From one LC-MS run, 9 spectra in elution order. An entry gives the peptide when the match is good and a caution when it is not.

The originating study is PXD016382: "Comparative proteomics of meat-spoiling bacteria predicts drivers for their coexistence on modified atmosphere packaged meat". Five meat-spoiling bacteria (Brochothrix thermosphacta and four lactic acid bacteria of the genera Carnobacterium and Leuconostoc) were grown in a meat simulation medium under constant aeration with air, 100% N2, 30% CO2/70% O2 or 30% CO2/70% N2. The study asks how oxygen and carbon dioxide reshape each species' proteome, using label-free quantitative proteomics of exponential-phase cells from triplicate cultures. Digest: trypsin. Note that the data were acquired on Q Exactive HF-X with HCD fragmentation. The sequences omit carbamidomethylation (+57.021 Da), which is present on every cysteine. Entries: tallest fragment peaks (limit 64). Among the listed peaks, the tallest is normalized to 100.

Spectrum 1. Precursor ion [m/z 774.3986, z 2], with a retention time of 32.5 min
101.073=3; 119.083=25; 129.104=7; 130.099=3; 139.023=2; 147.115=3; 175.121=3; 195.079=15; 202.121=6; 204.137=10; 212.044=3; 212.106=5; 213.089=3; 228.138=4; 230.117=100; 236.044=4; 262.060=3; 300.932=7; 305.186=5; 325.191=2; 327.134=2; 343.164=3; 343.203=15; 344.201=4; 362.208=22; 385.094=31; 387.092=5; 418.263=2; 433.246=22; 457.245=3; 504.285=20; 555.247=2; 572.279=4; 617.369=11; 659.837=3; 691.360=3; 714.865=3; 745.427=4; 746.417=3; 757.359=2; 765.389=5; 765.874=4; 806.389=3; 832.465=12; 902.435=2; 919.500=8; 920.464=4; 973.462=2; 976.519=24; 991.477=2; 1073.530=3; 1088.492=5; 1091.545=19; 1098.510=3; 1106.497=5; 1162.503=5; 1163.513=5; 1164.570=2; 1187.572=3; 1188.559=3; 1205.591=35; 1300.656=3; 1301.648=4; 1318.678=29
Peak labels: Q immonium 101.073, y1-H2O 129.104, y1 147.115, a2 202.121, y2 204.137, b2-H2O 212.106, b2-NH3 213.089, internal-LN 228.138, b2 230.117, y3 305.186, b3-H2O 325.191, internal-LND 343.164, b3 343.203, y4-H2O 344.201, y4 362.208, y5 433.246, b4 457.245, y6 504.285, b5-NH3 555.247, b5 572.279, y7 617.369, y14(2+) 659.837, y15-H2O(2+) 714.865, y8 745.427, precursor-H2O(2+) 765.389, y9 832.465, y10 919.500, y11 976.519, y12-H2O 1073.530, y12 1091.545, b11-NH3 1098.510, y13-H2O 1187.572, y13-NH3 1188.559, y13 1205.591, y14-H2O 1300.656, y14-NH3 1301.648, y14 1318.678
Proposed peptides: {"TQLNDGSSQLAAGTGK": 0.99}

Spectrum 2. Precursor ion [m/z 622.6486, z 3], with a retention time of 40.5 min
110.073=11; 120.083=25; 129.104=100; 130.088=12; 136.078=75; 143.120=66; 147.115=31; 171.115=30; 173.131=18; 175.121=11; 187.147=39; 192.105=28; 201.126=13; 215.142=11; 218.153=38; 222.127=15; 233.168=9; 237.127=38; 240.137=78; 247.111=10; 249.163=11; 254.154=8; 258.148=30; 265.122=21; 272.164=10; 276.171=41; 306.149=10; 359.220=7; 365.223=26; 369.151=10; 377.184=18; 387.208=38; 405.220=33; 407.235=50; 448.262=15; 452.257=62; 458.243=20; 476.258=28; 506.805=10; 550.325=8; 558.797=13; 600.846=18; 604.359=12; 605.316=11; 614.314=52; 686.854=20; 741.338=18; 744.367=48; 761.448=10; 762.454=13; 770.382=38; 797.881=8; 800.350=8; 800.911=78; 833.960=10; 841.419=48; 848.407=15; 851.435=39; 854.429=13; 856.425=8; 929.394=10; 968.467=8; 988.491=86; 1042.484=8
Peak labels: Y immonium 136.078, y1 175.121, a2 237.127, b2-H2O 247.111, b2 265.122, y12(2+) 686.854, y13(2+) 744.367, y7-H2O 770.382, y14(2+) 800.911, y15(2+) 851.435
Proposed peptides: {"YTIDEIREGSENSPVR picked at isotope +1": 0.90}

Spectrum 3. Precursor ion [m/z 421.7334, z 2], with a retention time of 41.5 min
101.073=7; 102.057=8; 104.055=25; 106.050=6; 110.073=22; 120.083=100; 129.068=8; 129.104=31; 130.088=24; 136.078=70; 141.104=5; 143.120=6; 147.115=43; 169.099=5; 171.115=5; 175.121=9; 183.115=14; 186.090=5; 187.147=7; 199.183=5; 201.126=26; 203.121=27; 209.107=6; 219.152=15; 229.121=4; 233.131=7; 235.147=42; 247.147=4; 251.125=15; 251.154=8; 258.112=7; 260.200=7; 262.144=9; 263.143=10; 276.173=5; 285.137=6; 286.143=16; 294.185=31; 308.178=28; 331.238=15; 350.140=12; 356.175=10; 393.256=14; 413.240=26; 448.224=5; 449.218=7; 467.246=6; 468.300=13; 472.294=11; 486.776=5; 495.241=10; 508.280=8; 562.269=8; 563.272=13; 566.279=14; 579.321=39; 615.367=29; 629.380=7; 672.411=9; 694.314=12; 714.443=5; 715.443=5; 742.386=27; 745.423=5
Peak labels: F immonium 120.083, y1-H2O 129.104, y1-NH3 130.088, Y immonium 136.078, y1 147.115, internal-VF-CO 219.152, a2 235.147, internal-VF 247.147, b2 263.143, y2-H2O 276.173, internal-ADV 286.143, y2 294.185, internal-YAD 350.140, y3 393.256, y4 508.280, y5 579.321, y6 742.386
Proposed peptides: {"VYADVFK picked at isotope +1": 0.99}

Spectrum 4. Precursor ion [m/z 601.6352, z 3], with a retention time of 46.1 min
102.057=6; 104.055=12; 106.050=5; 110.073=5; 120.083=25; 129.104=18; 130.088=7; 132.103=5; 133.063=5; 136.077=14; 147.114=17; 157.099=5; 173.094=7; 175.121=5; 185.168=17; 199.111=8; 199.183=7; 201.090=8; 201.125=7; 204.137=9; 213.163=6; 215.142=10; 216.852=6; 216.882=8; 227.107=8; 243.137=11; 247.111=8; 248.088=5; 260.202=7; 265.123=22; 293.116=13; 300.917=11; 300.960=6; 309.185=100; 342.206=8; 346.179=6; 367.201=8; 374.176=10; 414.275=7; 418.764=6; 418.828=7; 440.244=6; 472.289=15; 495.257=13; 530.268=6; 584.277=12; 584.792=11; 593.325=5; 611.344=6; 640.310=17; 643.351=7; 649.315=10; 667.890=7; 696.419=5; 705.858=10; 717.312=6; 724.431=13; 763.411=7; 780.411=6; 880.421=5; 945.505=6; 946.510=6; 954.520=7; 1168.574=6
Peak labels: a1 102.057, H immonium 110.073, y1-H2O 129.104, y1-NH3 130.088, Y immonium 136.077, y1 147.114, y2 204.137, a2 265.123, b2 293.116, internal-VIE 342.206, y3 367.201, b3-H2O 374.176, y7(2+) 440.244, y4 530.268, y10(2+) 584.792, y11-H2O(2+) 640.310, y5 643.351, y11(2+) 649.315, y12(2+) 705.858, y6 780.411, y10 1168.574
Proposed peptides: {"EYVIESSDVHLYYGK picked at isotope +1": 0.99}

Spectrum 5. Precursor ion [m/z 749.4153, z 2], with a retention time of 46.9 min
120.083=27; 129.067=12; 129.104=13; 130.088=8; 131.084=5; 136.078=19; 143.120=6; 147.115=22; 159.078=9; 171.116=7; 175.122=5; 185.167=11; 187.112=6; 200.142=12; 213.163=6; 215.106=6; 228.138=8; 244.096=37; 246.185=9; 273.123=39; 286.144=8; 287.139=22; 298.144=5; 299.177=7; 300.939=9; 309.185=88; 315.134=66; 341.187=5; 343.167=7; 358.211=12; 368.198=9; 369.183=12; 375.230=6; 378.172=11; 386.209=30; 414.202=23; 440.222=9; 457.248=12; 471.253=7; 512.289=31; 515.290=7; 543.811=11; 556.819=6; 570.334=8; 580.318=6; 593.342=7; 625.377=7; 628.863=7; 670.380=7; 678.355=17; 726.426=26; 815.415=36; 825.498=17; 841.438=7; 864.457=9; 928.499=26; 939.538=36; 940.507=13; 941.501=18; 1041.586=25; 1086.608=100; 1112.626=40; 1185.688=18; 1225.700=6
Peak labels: y1-H2O 129.104, y1-NH3 130.088, a2 131.084, Y immonium 136.078, y1 147.115, b2 159.078, b3 273.123, internal-ANI 299.177, a4 358.211, b4-H2O 368.198, b4-NH3 369.183, b4 386.209, b5-NH3 440.222, b5 457.248, y9-H2O(2+) 512.289, y5 515.290, y10(2+) 556.819, b6 570.334, y12(2+) 670.380, y6 678.355, y7 815.415, y8 928.499, y9 1041.586, y10 1112.626, y11 1225.700
Proposed peptides: {"SANIALIHYTD(-h2o)GIK": 0.45, "SANIALIHYT(-h2o)DGIK": 0.40}
Too few site-determining ions to place the modification firmly.

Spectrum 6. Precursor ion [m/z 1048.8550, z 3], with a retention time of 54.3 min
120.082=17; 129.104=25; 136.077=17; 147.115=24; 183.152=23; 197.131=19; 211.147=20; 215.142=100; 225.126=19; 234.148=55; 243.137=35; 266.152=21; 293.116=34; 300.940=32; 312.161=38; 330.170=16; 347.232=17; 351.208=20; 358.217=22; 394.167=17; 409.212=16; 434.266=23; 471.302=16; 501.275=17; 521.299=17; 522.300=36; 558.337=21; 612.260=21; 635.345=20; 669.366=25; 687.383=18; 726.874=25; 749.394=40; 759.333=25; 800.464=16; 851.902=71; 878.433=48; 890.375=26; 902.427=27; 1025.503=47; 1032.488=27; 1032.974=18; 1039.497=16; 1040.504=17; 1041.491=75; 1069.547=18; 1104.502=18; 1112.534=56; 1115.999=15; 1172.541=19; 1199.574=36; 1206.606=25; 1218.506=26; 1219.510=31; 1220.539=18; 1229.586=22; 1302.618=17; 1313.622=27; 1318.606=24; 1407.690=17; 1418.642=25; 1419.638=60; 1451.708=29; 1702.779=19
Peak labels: F immonium 120.082, y1-H2O 129.104, y1 147.115, internal-PL-CO 183.152, internal-PL 211.147, a2 215.142, b2-H2O 225.126, y2 234.148, b2 243.137, b3-H2O 312.161, b3 330.170, y3 347.232, internal-PLF 358.217, b4-H2O 409.212, y4 434.266, internal-PLFI 471.302, y5 521.299, b5-H2O 522.300, y6 635.345, b6-H2O 669.366, b6 687.383, y7 749.394, b7 800.464, y8 878.433, y9 1025.503, y10 1112.534, y20(2+) 1115.999, y21(2+) 1172.541, y11 1199.574, y23(2+) 1302.618, y12 1313.622, y25(2+) 1407.690
Proposed peptides: {"EISPLFIIKNEQDSTDNSSFENNSSISK picked at isotope +1": 0.99}

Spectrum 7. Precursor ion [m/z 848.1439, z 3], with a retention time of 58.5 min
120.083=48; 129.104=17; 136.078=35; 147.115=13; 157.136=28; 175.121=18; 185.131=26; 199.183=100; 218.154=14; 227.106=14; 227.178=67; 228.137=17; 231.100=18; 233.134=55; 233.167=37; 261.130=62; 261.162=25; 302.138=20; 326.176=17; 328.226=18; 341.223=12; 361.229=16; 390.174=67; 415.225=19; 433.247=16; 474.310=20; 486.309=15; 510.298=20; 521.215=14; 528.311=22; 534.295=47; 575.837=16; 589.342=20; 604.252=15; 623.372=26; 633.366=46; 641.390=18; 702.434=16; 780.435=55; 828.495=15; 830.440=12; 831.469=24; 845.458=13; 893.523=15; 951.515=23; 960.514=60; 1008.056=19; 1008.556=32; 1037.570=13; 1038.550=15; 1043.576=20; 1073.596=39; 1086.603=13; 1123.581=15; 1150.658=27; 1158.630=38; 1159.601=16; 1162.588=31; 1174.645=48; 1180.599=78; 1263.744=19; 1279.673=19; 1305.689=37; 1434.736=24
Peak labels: F immonium 120.083, y1-H2O 129.104, y1 147.115, internal-AL-CO 157.136, internal-AL 185.131, a2 199.183, y2 218.154, b2 227.178, internal-VQ 228.137, internal-TE 231.100, internal-LF-CO 233.167, internal-LF 261.162, internal-TEA 302.138, b3 328.226, internal-VQL 341.223, internal-LTEA 415.225, y4 433.247, b5-H2O 510.298, b5 528.311, y5 534.295, b11(2+) 575.837, b12-H2O(2+) 623.372, y6 633.366, b6 641.390, y7 780.435, y8 893.523, y18(2+) 951.515, y19(2+) 1008.056, y9 1008.556, y20(2+) 1043.576, y10 1123.581, b11 1150.658, y22(2+) 1158.630, y11-H2O 1162.588, y11 1180.599, b12 1263.744, y12 1279.673
Proposed peptides: {"LLTEALGD(-h2o)KVQLVGDDLFVTNTAK": 0.85, "other": 0.15}

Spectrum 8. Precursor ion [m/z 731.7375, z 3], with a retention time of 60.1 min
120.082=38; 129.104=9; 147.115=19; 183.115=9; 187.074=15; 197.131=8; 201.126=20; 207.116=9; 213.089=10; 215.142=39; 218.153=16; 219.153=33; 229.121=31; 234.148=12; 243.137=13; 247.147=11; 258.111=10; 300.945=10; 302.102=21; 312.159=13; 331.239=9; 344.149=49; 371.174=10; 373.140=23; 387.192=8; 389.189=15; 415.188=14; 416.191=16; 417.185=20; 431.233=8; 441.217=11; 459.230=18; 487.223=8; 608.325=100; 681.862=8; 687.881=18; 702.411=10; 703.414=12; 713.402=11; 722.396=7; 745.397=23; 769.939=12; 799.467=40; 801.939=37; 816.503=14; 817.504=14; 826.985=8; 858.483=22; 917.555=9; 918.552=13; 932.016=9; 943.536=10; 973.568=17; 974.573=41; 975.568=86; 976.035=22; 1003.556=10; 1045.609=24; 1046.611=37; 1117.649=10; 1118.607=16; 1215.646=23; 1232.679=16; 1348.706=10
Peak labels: F immonium 120.082, y1-H2O 129.104, y1 147.115, a2 215.142, y2 234.148, b2 243.137, b3-H2O 312.159, internal-SLGE 387.192, b4-H2O 459.230, y12(2+) 687.881, b6 703.414, y13-CH4SO(2+) 713.402, y13(2+) 745.397, y14-CH4SO(2+) 769.939, y14(2+) 801.939, y15(2+) 858.483, y16(2+) 932.016, y9 974.573, y9 iso1 975.568
Proposed peptides: {"ELSFLLDM(ox)RPQSLGELLSK picked at isotope +1": 0.90}

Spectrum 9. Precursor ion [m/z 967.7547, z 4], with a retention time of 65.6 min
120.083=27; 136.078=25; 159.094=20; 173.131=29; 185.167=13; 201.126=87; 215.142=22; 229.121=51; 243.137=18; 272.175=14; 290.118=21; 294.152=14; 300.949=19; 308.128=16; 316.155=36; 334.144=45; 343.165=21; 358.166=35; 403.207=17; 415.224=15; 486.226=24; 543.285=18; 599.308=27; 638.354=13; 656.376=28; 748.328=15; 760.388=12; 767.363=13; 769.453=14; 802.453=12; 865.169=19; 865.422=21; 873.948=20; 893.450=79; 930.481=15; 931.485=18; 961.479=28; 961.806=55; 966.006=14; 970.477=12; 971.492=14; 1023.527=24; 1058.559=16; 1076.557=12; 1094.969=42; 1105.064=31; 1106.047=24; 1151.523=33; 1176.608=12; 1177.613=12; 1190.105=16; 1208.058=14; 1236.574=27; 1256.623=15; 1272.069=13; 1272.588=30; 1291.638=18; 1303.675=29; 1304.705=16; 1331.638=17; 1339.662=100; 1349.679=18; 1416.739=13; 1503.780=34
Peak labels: Y immonium 136.078, W immonium 159.094, a2 173.131, b2 201.126, internal-GYS-H2O 290.118, internal-GYS 308.128, b3 316.155, internal-DVQ 343.165, b4 415.224, b5 543.285, b6-H2O 638.354, b6 656.376, b7 769.453, y14-NH3(2+) 865.422, y14(2+) 873.948, y23(3+) 893.450, y15(2+) 930.481, y16(2+) 966.006, y17(2+) 1023.527, b10-H2O 1058.559, b10 1076.557, y18(2+) 1105.064, y20(2+) 1190.105, y23(2+) 1339.662
Proposed peptides: {"SLDVQILGYSIPSDGLYDAIIDWQSNHHQLNLNK picked at isotope +1": 0.90}